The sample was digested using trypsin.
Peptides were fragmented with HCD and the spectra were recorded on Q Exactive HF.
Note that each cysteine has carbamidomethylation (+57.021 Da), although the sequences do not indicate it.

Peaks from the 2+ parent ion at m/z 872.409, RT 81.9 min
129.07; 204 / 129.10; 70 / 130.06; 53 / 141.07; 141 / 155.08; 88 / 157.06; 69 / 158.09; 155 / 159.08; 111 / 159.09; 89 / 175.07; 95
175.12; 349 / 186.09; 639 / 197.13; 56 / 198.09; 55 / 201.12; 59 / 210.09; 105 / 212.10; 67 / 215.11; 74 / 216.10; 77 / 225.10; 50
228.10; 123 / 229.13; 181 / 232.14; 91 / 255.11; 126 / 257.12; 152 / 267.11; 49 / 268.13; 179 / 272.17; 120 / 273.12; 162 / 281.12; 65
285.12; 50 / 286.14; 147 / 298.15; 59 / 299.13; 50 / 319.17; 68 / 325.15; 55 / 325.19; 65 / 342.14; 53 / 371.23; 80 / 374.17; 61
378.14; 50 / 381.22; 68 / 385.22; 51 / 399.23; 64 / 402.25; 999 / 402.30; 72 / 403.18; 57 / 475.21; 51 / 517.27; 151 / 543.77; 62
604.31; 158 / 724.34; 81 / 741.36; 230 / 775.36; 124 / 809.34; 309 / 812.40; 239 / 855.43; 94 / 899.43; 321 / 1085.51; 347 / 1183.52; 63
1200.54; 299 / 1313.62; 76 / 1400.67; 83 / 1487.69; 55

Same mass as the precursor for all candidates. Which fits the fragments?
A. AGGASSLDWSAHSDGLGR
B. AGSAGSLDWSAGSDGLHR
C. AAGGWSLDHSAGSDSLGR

Selected: A, AGGASSLDWSAHSDGLGR. Series b and y, matched ions: 16 for A, 10 for B and 4 for C.

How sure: confident, 99%
Annotation: 175.12: y_1 +R; 232.14: y_2 +G; 402.25: y_4 +GL; 517.27: y_5 +D; 604.31: y_6 +S; 741.36: y_7 +H; 812.40: y_8 +A; 899.43: y_9 +S; 1085.51: y_10 +W; 1200.54: y_11 +D; 1313.62: y_12 +L; 1400.67: y_13 +S; 1487.69: y_14 +S; 129.07: b_2 +AG; 186.09: b_3 +G; 257.12: b_4 +A; 215.11: y_2-NH3; 385.22: y_4-NH3; 724.34: y_7-NH3; 1183.52: y_11-NH3; 158.09: a_3; 229.13: a_4; 141.07: internal AS-H2O; 157.06: internal SS-H2O; 159.08: internal AS; 175.07: internal SS; 198.09: internal GAS-H2O; 201.12: internal SL; 216.10: internal GAS; 225.10: internal HS; 273.12: internal GGAS; 286.14: internal DGL; 403.18: internal SSLD; 159.09: imm. W